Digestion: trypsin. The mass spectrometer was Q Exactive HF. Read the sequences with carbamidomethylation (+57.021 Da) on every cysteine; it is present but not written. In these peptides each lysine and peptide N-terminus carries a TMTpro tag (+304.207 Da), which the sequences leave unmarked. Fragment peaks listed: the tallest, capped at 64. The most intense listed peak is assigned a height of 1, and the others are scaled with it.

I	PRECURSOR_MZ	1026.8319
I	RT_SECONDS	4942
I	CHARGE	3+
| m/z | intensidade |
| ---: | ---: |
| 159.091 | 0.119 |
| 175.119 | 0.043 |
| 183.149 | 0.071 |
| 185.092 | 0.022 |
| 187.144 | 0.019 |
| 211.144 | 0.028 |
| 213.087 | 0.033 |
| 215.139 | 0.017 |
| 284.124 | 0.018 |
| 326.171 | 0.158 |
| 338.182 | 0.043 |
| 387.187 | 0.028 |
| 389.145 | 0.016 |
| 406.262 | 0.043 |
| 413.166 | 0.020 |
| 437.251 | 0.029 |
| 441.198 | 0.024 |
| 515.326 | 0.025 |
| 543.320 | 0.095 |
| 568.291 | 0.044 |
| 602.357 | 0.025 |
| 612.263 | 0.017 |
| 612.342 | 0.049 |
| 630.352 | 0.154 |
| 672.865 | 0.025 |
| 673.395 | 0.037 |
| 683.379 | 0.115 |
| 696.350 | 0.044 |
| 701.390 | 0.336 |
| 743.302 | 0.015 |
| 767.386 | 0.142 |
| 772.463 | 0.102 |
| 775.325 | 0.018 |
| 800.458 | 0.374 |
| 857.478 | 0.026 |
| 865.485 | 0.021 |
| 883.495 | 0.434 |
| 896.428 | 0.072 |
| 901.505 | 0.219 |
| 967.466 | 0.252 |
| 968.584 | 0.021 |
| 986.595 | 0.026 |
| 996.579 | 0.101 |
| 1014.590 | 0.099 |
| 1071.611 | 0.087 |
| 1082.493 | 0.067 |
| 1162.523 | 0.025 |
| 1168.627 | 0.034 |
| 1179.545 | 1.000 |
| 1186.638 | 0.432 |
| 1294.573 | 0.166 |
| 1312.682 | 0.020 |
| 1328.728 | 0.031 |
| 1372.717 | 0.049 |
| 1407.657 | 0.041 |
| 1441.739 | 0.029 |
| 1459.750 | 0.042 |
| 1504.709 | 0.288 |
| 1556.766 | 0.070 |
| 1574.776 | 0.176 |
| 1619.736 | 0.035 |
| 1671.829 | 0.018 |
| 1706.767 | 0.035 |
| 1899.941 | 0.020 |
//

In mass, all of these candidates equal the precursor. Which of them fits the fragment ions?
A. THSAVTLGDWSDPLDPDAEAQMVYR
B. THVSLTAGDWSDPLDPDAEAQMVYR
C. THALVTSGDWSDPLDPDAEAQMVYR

THSAVTLGDWSDPLDPDAEAQMVYR, candidate A.

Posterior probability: 0.99
What each peak is: 1179.55: y10 | 883.50: b6-H2O | 1186.64: b9 | 800.46: b5 | 701.39: b4 | 1504.71: y13 | 967.47: y8 | 901.51: b6 | 1574.78: b12 | 1294.57: y11 | 326.17: internal DPL | 630.35: b3 | 767.39: y6 | 159.09: imm(W) | 683.38: b4-H2O | 772.46: a5 | 996.58: b7-H2O | 1014.59: b7 | 543.32: b2 | 1071.61: b8 | 896.43: y7 | 183.15: internal PL-CO | 1556.77: b12-H2O | 1082.49: y9 | 612.34: b3-H2O | 1372.72: b10 | 696.35: y5 | 568.29: y4 | 338.18: y2 | 406.26: b1 | 175.12: y1 | 1459.75: b11 | 1407.66: y12 | 673.40: a4 | 1619.74: y14 | 1706.77: y15 | 1168.63: b9-H2O | 213.09: internal DP | 1441.74: b11-H2O | 437.25: y3 | 211.14: internal PL | 387.19: internal TLGD | 986.60: a7 | 515.33: a2 | 1162.52: y10-NH3 | 602.36: a3 | 441.20: internal DPLD | 185.09: internal DP-CO | 1899.94: b15 | 413.17: internal PDAE | 187.14: internal TL-CO | 284.12: internal PDA | 1671.83: b13 | 215.14: internal TL | 612.26: internal PDAEAQ | 389.15: internal DWS